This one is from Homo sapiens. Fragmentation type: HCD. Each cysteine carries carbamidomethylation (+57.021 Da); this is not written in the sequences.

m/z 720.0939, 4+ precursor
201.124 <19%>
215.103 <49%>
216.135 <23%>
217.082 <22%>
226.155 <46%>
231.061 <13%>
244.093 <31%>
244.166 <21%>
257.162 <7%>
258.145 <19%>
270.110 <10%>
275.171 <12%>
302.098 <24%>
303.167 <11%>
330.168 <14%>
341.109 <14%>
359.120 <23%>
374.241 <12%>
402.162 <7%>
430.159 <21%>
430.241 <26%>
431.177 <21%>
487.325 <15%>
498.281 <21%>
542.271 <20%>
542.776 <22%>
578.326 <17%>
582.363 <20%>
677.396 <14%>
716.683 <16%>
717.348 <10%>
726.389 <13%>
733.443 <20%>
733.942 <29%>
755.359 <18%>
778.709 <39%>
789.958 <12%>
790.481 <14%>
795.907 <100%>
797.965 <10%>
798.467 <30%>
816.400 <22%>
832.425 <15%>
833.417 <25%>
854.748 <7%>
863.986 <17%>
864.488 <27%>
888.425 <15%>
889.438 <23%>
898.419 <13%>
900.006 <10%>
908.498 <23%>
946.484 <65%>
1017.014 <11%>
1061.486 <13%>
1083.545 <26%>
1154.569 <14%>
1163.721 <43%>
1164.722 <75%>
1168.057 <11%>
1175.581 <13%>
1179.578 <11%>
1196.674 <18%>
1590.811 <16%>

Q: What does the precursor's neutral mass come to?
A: Computed: 2876.346 Da. Method: (m/z − 1.00728) × 4.

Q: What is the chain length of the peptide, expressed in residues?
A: Number of residues: 26.

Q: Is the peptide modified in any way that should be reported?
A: No modifications to list.

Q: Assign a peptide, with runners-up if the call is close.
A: DVTDIADDGCPKPPEIAHGYVEHSVR
Estimated confidence: very high

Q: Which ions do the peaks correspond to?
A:
mz,ion
215.10,b2
257.16,y2-NH3
302.10,internal ADD
330.17,internal TDI
359.12,internal ADDG
431.18,b4
498.28,y4
542.27,y9++
542.78,y9++ M+1
716.68,y19+++
726.39,y6
778.71,y21+++
795.91,y14++
816.40,y22+++
854.75,y23+++
888.43,y24+++
889.44,y7
946.48,y8
1017.01,y18++
1083.55,y9
1154.57,y10
1590.81,y14

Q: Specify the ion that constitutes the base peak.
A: Peak at m/z 795.907, assigned y14++: the last 14 residues (PPEIAHGYVEHSVR), charge 2+.